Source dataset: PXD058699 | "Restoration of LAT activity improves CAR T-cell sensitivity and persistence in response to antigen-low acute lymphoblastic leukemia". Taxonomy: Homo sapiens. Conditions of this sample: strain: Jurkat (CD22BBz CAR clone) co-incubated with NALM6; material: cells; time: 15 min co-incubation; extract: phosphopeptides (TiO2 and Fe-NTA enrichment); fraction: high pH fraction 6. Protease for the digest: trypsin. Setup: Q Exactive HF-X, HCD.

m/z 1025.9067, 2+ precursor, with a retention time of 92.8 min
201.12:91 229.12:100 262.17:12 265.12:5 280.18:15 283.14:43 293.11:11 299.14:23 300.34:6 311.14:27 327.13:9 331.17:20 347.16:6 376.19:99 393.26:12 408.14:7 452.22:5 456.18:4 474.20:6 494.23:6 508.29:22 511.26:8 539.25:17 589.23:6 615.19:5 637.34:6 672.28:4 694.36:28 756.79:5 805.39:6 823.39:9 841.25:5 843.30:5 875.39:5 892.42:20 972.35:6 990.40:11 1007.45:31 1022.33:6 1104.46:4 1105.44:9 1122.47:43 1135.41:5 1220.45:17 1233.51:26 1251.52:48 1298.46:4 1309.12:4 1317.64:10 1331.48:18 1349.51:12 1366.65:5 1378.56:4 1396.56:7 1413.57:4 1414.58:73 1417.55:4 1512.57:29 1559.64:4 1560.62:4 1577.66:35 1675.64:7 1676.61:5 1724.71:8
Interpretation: DIFYYEDDS(ph)EGEDIEK(+4)
Chance of being right: 99%
Modified residues: phosphorylation on S9 and a SILAC label on K16 | Calculated monoisotopic mass: 2049.7918 Da | Precursor mass error: +3.4 ppm | Intensity explained: 84% | Protein match: Transcription termination factor 1 (TTF1, Q15361) | Taxon: Homo sapiens | Neutral mass: 2049.799 Da | Stretches of unproven order: D1-I2, E15-K16
Fragment annotation: 201.12 -> a2, 229.12 -> b2, 262.17 -> y2-H2O, 265.12 -> internal-YE-CO, 280.18 -> y2, 283.14 -> internal-FY-CO, 293.11 -> internal-YE, 299.14 -> internal-YY-CO, 311.14 -> internal-FY, 327.13 -> internal-YY, 376.19 -> b3, 393.26 -> y3, 408.14 -> internal-YED, 456.18 -> internal-YYE, 474.20 -> internal-FYY, 508.29 -> y4, 511.26 -> a4, 539.25 -> b4, 637.34 -> y5, 694.36 -> y6, 756.79 -> y12(2+), 805.39 -> y7-H2O, 823.39 -> y7, 892.42 -> y8-H3PO4, 990.40 -> y8, 1007.45 -> y9-H3PO4, 1105.44 -> y9, 1122.47 -> y10-H3PO4, 1220.45 -> y10, 1251.52 -> y11-H3PO4, 1331.48 -> y11-H2O, 1349.51 -> y11, 1414.58 -> y12-H3PO4, 1512.57 -> y12, 1577.66 -> y13-H3PO4, 1675.64 -> y13, 1724.71 -> y14-H3PO4